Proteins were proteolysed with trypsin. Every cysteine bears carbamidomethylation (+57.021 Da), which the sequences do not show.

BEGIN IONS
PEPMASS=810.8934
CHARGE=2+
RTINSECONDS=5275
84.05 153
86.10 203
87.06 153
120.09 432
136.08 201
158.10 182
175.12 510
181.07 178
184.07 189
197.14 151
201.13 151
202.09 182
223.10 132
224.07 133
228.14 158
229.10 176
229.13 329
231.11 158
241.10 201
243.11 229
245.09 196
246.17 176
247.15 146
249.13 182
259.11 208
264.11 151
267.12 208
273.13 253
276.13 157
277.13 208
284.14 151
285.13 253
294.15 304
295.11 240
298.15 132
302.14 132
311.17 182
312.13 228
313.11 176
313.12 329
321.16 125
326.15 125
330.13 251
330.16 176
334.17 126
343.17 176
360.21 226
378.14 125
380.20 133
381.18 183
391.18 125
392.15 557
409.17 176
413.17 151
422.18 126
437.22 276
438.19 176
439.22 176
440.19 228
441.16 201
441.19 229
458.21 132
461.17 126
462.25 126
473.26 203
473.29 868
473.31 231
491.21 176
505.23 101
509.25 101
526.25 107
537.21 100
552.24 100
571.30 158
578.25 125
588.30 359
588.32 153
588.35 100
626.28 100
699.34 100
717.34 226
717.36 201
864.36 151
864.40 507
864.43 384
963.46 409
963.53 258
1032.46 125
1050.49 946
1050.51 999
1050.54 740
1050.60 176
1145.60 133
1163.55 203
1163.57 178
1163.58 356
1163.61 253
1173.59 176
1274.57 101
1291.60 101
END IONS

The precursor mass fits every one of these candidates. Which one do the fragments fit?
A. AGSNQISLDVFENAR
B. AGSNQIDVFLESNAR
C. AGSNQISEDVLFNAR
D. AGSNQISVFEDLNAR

The answer is AGSNQISVFEDLNAR, option D. b and y ions matched to peaks: 8 for A, 7 for B, 8 for C and 12 for D.

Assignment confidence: confident, 99%
Explained peaks: y1 (175.12), y3 (360.21), y4 (473.29), y5 (588.32), y6 (717.36), y7 (864.43), y8 (963.46), y9 (1050.51), y10 (1163.61), b4 (330.13), b5 (458.21), b6 (571.30), y1-17 (158.10), y2-17 (229.13), y3-17 (343.17), y6-18 (699.34), y8-18(2+) (473.26), y10-18 (1145.60), b4-18 (312.13), b4-17 (313.11), b5-18 (440.19), b5-17 (441.19), GSN-18 internal (241.10), GSN internal (259.11), FED internal (392.15)